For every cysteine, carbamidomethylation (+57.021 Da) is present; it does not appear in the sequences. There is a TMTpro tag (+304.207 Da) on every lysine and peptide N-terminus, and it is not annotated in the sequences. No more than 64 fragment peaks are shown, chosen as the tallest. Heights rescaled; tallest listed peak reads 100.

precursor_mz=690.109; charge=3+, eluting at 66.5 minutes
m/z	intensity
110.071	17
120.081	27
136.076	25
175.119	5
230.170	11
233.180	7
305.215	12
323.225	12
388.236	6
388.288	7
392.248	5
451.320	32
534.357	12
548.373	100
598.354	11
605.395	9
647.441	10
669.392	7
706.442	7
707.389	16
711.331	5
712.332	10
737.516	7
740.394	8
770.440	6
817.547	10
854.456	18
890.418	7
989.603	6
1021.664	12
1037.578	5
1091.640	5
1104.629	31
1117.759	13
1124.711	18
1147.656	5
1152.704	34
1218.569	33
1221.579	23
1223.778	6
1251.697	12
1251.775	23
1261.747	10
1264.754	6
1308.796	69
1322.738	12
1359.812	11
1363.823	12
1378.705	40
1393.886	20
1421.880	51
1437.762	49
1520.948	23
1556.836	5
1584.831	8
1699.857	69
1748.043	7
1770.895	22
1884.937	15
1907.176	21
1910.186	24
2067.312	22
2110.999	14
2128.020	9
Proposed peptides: {"KINGMVGLVPK": 0.99}
Molecular formula: C76[13C]21H169N17[15N]6O22S
Calculated mass: 2067.3060 Da
Matched intensity: 37%
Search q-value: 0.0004
Protein match: Cytoplasmic protein (Nck1, A0A9K3Y859)
Position in protein: 234-244
Taxon: Rattus norvegicus
Observed mass: 2067.305 Da
Residues whose order the peaks leave open: I2-G4
Peak annotations: 305.215 cleaved tag; 451.320 y1; 548.373 y2; 647.441 y3; 737.516 b1; 817.547 y5; 1021.664 b4; 1124.711 a5; 1152.704 b5; 1223.778 a6; 1251.775 b6; 1308.796 b7; 1393.886 a8; 1421.880 b8; 1520.948 b9

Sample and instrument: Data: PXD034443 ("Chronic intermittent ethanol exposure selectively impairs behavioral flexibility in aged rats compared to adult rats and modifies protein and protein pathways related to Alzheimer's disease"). Organism: Rattus norvegicus. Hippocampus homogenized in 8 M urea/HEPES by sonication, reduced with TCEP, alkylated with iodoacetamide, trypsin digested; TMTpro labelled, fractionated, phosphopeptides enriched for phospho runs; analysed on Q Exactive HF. Conditions of this sample: material: hippocampus; time: aged (70 weeks old at start); tmt mix: ethanol gavage and water gavage rats; fraction: 2. Protein digestion was performed with trypsin. Data acquired on Q Exactive HF.